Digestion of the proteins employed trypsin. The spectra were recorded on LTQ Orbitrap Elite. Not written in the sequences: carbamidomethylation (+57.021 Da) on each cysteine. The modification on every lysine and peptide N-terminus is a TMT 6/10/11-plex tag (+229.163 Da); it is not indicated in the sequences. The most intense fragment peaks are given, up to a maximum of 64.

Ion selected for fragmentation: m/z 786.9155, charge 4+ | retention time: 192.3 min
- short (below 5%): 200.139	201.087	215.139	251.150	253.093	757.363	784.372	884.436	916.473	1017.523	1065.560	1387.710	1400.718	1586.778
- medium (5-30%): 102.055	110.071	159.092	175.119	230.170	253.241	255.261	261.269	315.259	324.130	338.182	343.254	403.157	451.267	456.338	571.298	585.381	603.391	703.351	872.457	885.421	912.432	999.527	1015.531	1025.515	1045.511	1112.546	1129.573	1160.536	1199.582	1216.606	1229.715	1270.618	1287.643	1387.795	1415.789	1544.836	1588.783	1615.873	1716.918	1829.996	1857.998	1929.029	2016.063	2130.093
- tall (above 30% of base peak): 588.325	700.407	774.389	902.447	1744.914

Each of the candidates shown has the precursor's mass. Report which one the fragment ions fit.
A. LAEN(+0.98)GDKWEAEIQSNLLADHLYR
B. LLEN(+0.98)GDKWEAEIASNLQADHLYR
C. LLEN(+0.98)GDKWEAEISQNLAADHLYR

The answer is B. The b and y ion matches total 8 for A, 27 for B and 19 for C.

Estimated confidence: firm
Labelled peaks:
102.055,immonium E
110.071,immonium H
159.092,immonium W
175.119,y(1)
201.087,int. EA
230.170,cleaved tag
251.150,int. HL
253.093,int. DH
315.259,a(1)
324.130,int. ADH
338.182,y(2)
343.254,b(1)
451.267,y(3)
456.338,b(2)
571.298,y(4)-NH3
585.381,b(3)
588.325,y(4)
700.407,b(4)
703.351,y(5)
757.363,y(6)-NH3
774.389,y(6)
872.457,b(6)
884.436,y(7)-H2O
885.421,y(7)-NH3
902.447,y(7)
999.527,b(14)-H2O²⁺
1015.531,y(8)
1065.560,b(15)²⁺
1112.546,y(9)-NH3
1129.573,y(9)
1199.582,y(10)-NH3
1216.606,y(10)
1229.715,b(7)
1270.618,y(11)-NH3
1287.643,y(11)
1387.795,a(8)
1400.718,y(12)
1415.789,b(8)
1544.836,b(9)
1615.873,b(10)
1716.918,a(11)
1744.914,b(11)
1829.996,a(12)
1857.998,b(12)
1929.029,b(13)
2016.063,b(14)
2130.093,b(15)